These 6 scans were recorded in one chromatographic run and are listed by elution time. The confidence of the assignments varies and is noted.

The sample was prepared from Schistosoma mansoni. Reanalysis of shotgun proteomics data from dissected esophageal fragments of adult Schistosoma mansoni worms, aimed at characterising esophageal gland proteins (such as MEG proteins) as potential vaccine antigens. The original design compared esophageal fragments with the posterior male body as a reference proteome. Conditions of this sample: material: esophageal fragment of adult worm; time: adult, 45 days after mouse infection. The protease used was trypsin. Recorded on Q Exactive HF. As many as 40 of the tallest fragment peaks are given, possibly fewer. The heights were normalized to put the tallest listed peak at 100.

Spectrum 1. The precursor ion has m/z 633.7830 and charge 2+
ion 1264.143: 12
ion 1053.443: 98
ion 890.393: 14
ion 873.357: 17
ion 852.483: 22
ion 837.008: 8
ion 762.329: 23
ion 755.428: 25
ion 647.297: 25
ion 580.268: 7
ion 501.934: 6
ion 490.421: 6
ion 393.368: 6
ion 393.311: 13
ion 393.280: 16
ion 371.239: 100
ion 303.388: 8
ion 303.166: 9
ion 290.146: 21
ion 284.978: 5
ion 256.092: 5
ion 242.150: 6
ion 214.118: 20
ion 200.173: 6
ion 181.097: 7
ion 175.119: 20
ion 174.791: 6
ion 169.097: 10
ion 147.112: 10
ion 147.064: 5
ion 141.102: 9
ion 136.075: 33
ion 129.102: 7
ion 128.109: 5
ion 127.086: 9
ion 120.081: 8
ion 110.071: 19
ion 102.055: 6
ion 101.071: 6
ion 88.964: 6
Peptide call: NVYQDEIDDR (near certain)
Fragment matches:
m/z 175.119: y1 +R
m/z 290.146: y2 +D
m/z 647.297: y5 +EID
m/z 762.329: y6 +D
m/z 890.393: y7 +Q
m/z 1053.443: y8 +Y
m/z 214.118: b2 +NV
m/z 873.357: y7-NH3
m/z 101.071: Imm-Q
m/z 102.055: Imm-E
m/z 136.075: Imm-Y

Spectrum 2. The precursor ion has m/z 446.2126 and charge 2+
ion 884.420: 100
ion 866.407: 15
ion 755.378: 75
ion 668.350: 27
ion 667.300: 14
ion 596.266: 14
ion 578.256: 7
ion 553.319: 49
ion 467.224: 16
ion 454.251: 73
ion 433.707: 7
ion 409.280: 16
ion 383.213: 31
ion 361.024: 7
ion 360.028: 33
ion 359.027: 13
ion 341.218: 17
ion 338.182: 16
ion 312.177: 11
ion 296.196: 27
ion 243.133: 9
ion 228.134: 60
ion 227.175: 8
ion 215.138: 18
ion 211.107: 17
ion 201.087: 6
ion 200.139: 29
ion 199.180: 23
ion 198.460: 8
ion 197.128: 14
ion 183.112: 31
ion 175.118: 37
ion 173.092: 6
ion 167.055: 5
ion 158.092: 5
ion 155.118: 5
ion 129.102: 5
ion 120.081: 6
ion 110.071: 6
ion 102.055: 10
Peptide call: (-17.03)-QIAEEYR (very likely)
Fragment matches:
m/z 175.118: y1 +R
m/z 338.182: y2 +Y
m/z 467.224: y3 +E
m/z 596.266: y4 +E
m/z 667.300: y5 +A
m/z 158.092: y1-NH3
m/z 578.256: y4-H2O
m/z 197.128: a2
m/z 102.055: Imm-E
Likely co-fragmented peptide: LNLLESDVAAHR/3 at m/z 446.58, with b2 228.134, y2 312.177, b3 341.218, y3 383.213, y4 454.251, y5 553.319, y6 668.350, y7 755.378, y8 884.420

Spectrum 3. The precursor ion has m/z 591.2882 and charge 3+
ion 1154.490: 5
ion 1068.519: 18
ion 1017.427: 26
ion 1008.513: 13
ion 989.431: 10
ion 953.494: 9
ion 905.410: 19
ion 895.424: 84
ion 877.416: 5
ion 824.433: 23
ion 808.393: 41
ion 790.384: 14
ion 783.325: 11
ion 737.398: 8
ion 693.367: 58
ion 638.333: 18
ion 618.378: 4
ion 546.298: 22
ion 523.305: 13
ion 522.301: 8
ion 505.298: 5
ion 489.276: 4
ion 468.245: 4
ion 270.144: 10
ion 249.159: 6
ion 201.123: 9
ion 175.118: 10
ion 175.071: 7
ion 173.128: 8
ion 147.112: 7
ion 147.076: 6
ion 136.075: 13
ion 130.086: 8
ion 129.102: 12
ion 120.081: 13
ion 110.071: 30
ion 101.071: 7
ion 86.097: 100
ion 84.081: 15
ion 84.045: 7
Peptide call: (-17.03)-QTDSRPDSFHLLSSAK (very likely)
Fragment matches:
m/z 147.112: y1 +K
m/z 505.298: y5
m/z 618.378: y6 +L
m/z 783.325: b7
m/z 1017.427: b9 +SF
m/z 1154.490: b10 +H
m/z 129.102: y1-H2O
m/z 130.086: y1-NH3
m/z 201.123: y2-NH3
m/z 84.045: a1
m/z 989.431: a9
m/z 84.081: Imm-K-NH3
m/z 86.097: Imm-L/I
m/z 101.071: Imm-Q
m/z 110.071: Imm-H
m/z 120.081: Imm-F
Likely co-fragmented peptide: SSLSDFGNISR/2 at m/z 591.79, with b2 175.071, y1 175.118, y4 489.276, y5 546.298, y6 693.367, y7 808.393, y8 895.424, y9 1008.513

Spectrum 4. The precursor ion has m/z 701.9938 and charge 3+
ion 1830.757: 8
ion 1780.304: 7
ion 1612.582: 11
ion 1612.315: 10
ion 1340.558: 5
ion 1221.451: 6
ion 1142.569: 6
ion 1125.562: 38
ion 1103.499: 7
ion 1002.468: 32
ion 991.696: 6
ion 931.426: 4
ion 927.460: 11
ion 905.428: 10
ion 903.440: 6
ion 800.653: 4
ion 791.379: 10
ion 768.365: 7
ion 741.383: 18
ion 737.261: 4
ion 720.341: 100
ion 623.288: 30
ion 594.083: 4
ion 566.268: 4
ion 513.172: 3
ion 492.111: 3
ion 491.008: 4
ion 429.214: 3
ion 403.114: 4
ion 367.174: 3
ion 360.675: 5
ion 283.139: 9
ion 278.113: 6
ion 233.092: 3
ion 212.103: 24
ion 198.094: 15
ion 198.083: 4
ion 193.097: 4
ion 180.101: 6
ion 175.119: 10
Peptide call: GNPPFSGGPAGYPNAPGGGYNR (very likely)
Fragment matches:
m/z 175.119: y1 +R
m/z 566.268: y5
m/z 623.288: y6 +G
m/z 720.341: y7 +P
m/z 360.675: y7++
m/z 791.379: y8 +A
m/z 905.428: y9 +N
m/z 1002.468: y10 +P
m/z 212.103: internal-NP
m/z 278.113: internal-YN
m/z 283.139: internal-PNA
m/z 429.214: internal-PPFS

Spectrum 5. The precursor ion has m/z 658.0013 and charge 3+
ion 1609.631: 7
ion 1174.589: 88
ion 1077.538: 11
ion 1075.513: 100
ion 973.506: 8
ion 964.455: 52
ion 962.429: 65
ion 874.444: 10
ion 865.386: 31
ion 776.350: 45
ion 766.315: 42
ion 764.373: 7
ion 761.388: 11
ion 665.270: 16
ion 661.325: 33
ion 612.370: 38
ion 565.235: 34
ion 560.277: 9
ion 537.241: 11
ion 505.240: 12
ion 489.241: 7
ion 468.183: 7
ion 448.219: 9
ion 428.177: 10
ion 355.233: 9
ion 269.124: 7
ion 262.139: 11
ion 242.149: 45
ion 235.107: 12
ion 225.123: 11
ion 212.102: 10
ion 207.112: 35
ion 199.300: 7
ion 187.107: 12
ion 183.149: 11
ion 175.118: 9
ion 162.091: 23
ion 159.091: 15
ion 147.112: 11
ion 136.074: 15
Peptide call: C(+57.02)LASGAAPGNAYVQPPTLGK (toss-up)
Fragment matches:
m/z 147.112: y1 +K
m/z 612.370: y6
m/z 187.107: y2-NH3
m/z 136.074: Imm-Y
Likely co-fragmented peptide: FSPNTDHPIVVTC(+57.02)GWDK/3 at m/z 658.31, with b2 235.107, y2 262.139, y3 448.219, y4 505.240, y5 665.270, y6 766.315, y7 865.386, y8 964.455, y9 1077.538, y10 1174.589

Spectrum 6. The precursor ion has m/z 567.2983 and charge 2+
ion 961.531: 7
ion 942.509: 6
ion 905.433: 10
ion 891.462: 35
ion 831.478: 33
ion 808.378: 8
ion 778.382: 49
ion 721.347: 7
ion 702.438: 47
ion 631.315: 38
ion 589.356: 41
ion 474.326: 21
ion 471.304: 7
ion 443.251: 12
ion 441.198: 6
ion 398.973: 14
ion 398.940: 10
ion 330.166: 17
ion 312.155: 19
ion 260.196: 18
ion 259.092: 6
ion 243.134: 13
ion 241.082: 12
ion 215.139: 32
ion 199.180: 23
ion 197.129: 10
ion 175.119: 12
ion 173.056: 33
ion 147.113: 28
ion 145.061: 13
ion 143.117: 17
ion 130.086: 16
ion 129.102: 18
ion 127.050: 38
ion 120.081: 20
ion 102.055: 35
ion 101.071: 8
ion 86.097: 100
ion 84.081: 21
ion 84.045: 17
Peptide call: EILFGVNEGR (very likely)
Fragment matches:
m/z 175.119: y1 +R
m/z 631.315: y6
m/z 778.382: y7 +F
m/z 891.462: y8 +L
m/z 243.134: b2 +EI
m/z 102.055: a1
m/z 215.139: a2
m/z 84.045: Imm-E-H2O
m/z 86.097: Imm-L/I
m/z 120.081: Imm-F